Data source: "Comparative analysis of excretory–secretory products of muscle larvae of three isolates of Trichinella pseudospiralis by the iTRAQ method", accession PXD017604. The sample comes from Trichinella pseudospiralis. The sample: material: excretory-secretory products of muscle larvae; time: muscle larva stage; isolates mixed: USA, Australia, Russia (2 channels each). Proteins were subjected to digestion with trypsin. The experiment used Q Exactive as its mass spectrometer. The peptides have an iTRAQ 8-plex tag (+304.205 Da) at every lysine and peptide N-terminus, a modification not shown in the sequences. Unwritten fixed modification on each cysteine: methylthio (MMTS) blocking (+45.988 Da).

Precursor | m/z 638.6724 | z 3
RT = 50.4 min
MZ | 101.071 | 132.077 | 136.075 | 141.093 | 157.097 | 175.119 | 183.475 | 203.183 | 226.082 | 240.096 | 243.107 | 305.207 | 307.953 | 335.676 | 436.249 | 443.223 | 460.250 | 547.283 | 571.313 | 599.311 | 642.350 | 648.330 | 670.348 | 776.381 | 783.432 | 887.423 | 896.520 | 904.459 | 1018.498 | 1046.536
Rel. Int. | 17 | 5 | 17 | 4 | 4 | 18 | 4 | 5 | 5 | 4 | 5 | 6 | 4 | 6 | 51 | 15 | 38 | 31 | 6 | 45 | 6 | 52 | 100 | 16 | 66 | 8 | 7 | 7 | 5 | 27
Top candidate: MYALLNQQTSPSTR
Estimated confidence: very high
Modified residues: only the fixed ones; Intensity explained: 87%; Backbone bonds with an ion: 11 of 13; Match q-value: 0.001; Neutral mass: 1912.995 Da
Labelled peaks:
101.071	Imm-Q
136.075	Imm-Y
175.119	y1
243.107	NQ internal
436.249	b1
443.223	y4-NH3
460.250	y4
547.283	y5
571.313	a2
599.311	b2
642.350	a3
648.330	y6
670.348	b3
776.381	y7
783.432	b4
887.423	y8-NH3
896.520	b5
904.459	y8
1018.498	y9